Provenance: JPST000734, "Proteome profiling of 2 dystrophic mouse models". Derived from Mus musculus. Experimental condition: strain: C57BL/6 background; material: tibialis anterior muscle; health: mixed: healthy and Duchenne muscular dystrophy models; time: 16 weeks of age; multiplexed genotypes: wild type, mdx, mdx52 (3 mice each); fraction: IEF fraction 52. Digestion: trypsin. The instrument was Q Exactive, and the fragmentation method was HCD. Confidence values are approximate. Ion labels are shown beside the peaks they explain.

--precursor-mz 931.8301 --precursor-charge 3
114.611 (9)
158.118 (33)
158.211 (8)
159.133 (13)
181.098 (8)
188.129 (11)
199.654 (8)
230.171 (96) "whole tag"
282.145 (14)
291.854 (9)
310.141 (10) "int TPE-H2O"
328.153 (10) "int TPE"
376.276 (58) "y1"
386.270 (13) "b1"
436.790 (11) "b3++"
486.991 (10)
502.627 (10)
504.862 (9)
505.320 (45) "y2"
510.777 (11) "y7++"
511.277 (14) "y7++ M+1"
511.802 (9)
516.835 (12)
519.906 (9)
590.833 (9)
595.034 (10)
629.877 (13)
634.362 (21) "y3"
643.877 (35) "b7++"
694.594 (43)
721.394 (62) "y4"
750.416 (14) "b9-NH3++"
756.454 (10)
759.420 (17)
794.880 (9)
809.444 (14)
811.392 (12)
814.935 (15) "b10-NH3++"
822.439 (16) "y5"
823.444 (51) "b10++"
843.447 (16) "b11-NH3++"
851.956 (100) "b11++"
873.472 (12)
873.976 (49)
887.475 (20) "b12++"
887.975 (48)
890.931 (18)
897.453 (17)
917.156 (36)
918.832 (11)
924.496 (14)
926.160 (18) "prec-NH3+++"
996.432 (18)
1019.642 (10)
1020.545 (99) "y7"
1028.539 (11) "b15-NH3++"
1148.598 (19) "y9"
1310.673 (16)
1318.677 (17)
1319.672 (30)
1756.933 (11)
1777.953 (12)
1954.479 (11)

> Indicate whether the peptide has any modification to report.
Yes, report a TMT 6/10/11-plex tag on the N-terminus, a TMT 6/10/11-plex tag on K2 and a TMT 6/10/11-plex tag on K19.

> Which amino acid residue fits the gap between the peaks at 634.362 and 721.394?
The distance between the peaks is 87.032, which fits the residue mass of serine (S), 87.032.

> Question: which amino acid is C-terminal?
K (lysine).

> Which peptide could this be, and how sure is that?
(+229.16)-RK(+229.16)ESTPETEEGAPTTSEEK(+229.16) [0.99]